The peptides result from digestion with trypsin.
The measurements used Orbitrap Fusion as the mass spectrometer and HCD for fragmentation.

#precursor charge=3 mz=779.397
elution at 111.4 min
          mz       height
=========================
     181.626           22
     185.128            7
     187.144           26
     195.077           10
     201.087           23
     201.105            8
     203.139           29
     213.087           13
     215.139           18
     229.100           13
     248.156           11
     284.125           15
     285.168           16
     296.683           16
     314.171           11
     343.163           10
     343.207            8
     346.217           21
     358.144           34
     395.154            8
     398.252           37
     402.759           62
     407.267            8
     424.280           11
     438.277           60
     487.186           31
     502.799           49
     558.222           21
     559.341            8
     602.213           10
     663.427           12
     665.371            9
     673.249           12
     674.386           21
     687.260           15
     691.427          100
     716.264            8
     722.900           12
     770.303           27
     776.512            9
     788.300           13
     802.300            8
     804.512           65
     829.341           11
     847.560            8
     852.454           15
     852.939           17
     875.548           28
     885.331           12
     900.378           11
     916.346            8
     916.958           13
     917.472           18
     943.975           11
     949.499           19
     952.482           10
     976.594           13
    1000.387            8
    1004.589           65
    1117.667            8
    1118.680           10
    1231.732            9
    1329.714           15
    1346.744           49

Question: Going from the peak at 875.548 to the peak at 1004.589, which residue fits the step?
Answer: The peaks are 129.041 apart, matching glutamate (E) with residue mass 129.043.

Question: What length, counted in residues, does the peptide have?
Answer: The peptide has 21 residues.

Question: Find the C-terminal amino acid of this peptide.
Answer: That is alanine (A).

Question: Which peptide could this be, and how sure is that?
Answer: QRIPPVLAELNDPMEEAETIA
Posterior probability: 99%

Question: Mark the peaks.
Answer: y2-H2O (185.128), int(TI-CO) (187.144), int(AE) (201.087), int(PM-CO) (201.105), y2 (203.139), int(DP) (213.087), int(TI) (215.139), int(PM) (229.100), b4++ (248.156), b2 (285.168), b5++ (296.683), int(LAE) (314.171), int(LND) (343.163), b6++ (346.217), int(PME) (358.144), b3 (398.252), b7++ (402.759), int(IPPV) (407.267), b8++ (438.277), int(PMEE) (487.186), b9++ (502.799), int(PMEEA) (558.222), b10++ (559.341), a6 (663.427), b6 (691.427), a7 (776.512), b7 (804.512), b8 (875.548), b16++ (916.958), b17-NH3++ (943.975), b17++ (952.482), a9 (976.594), b9 (1004.589), b10 (1117.667), b10 M+1 (1118.680), b12-NH3 (1329.714), b12 (1346.744)

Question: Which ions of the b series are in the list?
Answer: b2, b3, b4, b5, b6, b7, b8, b9, b10, b12, b16 and b17.